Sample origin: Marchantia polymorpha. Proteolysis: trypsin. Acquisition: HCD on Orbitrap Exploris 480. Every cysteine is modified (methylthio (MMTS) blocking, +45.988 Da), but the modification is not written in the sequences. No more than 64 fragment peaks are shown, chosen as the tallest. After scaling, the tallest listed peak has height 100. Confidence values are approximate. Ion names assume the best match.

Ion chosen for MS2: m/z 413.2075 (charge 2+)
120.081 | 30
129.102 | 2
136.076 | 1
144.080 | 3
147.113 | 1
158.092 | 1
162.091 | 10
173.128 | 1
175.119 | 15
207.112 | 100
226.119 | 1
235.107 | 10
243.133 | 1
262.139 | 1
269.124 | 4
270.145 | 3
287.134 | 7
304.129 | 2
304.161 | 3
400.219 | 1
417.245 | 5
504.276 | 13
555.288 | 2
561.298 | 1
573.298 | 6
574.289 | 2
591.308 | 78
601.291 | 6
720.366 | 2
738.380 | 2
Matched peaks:
- a2, 207.112
- y5, 591.308
- F immonium, 120.081
- y1, 175.119
- y4, 504.276
- b2, 235.107
- y2-NH3, 287.134
- y5-H2O, 573.298
- y3, 417.245
- y2, 304.161
- y6, 738.380
- y6-H2O, 720.366
- b3-H2O, 304.129
- int IE, 243.133
- y1-NH3, 158.092
- y3-NH3, 400.219
Assignment: SFSSIER
Confidence in the match: firm
Modified residues: none | Elemental formula: C35H56N10O13 | Calculated monoisotopic mass: 824.4028 Da | Error: -2.9 ppm | Explained intensity: 88% | Taxon: Marchantia polymorpha | Order not shown by the fragments: none